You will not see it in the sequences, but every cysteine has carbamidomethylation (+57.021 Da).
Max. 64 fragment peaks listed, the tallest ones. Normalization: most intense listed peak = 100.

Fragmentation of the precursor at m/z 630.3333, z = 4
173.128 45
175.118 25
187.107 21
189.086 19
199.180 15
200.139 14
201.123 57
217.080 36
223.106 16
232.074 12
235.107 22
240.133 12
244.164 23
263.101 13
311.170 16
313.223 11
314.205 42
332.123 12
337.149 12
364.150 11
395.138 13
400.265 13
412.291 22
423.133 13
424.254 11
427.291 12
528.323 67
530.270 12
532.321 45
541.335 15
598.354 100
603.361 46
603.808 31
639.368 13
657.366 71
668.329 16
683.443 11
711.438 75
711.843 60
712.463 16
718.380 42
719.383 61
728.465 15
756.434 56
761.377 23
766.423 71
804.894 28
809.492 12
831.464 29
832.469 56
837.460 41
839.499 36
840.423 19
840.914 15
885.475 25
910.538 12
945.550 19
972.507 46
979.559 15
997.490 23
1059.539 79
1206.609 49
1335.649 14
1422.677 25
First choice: KAIVEGLQASVSEFSSEVEGARPK
Certainty: 99%
Mods: none; Calculated mass: 2517.3075 Da; Precursor mass error: -1.3 ppm; Intensity explained: 55%; Cleavages seen: 20 of 23; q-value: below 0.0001; Protein: Band 7 domain-containing protein (PTTT1_LOCUS55582, A0A8J9XDT1); Position in protein: 215-238; Protein's organism: Phaeodactylum tricornutum; Neutral mass: 2517.304 Da
Identified fragments: 187.107 int SV | 189.086 int SE-CO | 200.139 b2 | 217.080 int SE | 235.107 int FS | 244.164 y2 | 313.223 b3 | 364.150 int SEF | 400.265 y3 | 412.291 b4 | 528.323 y5 | 530.270 y10^2 | 541.335 b5 | 598.354 b6 | 603.808 y11^2 | 657.366 y6 | 668.329 y12^2 | 683.443 a7 | 711.438 b7 | 711.843 y13^2 | 756.434 y7 | 761.377 y14^2 | 804.894 y15^2 | 839.499 b8 | 885.475 y8 | 910.538 b9 | 972.507 y9 | 979.559 b10-H2O | 1059.539 y10 | 1206.609 y11 | 1335.649 y12 | 1422.677 y13
Probable second peptide in the scan: SLLIIGGTGTLGR/2 at m/z 629.38, with 175.118 y1 | 201.123 b2 | 314.205 b3 | 427.291 b4 | 718.380 y8 | 831.464 y9

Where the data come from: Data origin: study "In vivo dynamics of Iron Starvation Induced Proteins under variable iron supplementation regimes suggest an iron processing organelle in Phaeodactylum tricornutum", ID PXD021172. The analysed material came from Phaeodactylum tricornutum. Recorded for this sample: material: cells. The protein sample was treated with trypsin for digestion. Measurements were performed with Q Exactive Plus as the instrument.